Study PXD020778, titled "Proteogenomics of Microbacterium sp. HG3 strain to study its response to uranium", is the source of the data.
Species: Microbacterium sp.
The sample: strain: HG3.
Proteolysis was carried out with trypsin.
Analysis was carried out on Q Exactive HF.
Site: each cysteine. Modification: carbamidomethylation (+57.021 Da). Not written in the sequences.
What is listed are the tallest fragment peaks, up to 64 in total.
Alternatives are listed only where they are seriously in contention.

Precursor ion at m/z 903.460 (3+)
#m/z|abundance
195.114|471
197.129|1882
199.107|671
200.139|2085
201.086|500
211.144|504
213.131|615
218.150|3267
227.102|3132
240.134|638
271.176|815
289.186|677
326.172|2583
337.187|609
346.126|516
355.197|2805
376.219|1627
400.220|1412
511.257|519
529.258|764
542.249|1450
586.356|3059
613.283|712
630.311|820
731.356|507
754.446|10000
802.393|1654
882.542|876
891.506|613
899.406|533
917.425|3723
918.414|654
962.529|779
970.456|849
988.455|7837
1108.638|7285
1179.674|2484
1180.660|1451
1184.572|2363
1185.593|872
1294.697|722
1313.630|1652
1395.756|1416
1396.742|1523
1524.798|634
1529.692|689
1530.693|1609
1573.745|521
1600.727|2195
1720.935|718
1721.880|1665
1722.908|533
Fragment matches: 218.150: y2 +AK; 289.186: y3 +A; 376.219: y4 +S; 586.356: y6 +PL; 754.446: y8 +PA; 882.542: y9 +K; 1108.638: y11 +PE; 1179.674: y12 +A; 1294.697: y13 +D; 1395.756: y14 +T; 1524.798: y15 +E; 1720.935: y17 +PV; 200.139: b2 +KA; 271.176: b3 +A; 400.220: b4 +E; 529.258: b5 +E; 630.311: b6 +T; 731.356: b7 +T; 802.393: b8 +A; 917.425: b9 +D; 988.455: b10 +A; 1184.572: b12 +PV; 1313.630: b13 +E; 1529.692: b15 +TD; 1600.727: b16 +A; 511.257: b5-18; 613.283: b6-17; 899.406: b9-18; 970.456: b10-18; 197.129: int. PV; 199.107: int. PE-28; 201.086: int. AE; 211.144: int. PL; 227.102: int. PE; 326.172: int. PVE; 337.187: int. PEK-18; 346.126: int. ETD; 355.197: int. PEK; 542.249: int. PVETD
Likeliest peptide: KAAEETTADAPVETDAPEKPAPLSAAK
How sure: confident
Bond coverage: 20 of 26
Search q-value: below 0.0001